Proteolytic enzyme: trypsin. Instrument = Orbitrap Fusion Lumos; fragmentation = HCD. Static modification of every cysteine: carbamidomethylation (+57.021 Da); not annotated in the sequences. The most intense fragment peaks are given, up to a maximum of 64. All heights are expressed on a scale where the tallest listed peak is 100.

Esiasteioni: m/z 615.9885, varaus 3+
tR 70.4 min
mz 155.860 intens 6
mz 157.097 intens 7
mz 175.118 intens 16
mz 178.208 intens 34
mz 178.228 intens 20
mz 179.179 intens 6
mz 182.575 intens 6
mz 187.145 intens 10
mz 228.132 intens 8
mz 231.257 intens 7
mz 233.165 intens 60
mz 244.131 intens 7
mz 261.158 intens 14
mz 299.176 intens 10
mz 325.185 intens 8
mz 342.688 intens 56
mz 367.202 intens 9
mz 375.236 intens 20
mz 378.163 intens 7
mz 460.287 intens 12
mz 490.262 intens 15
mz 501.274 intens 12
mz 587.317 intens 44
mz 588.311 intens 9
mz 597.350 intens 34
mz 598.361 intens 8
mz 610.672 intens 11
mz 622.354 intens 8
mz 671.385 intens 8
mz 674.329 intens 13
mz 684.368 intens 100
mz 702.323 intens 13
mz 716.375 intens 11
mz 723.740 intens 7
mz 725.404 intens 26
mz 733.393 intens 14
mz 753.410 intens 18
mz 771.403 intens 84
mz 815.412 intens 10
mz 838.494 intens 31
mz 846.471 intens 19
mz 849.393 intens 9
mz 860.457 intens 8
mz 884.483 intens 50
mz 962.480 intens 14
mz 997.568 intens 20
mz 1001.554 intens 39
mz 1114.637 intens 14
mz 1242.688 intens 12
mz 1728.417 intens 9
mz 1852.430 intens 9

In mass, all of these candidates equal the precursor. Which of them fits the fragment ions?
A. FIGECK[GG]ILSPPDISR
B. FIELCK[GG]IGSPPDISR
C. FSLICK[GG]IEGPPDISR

A, i.e. FIGECK[GG]ILSPPDISR. Matched fragment ions of the b and y series: 12 for A, 8 for B and 6 for C.

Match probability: 99%
Fragment assignments: 175.118 y1 +R, 375.236 y3 +IS, 490.262 y4 +D, 587.317 y5 +P, 684.368 y6 +P, 342.688 y6++, 771.403 y7 +S, 884.483 y8 +L, 997.568 y9 +I, 261.158 b2 +FI, 849.393 b6, 962.480 b7 +I, 233.165 a2
Further peaks fit a co-eluting peptide: KDVYVQLYLQHLTAR (3+, m/z 616.34): 244.131 b2, 460.287 y4, 597.350 y5, 725.404 y6, 733.393 b6, 838.494 y7, 846.471 b7, 1001.554 y8, 1114.637 y9, 1242.688 y10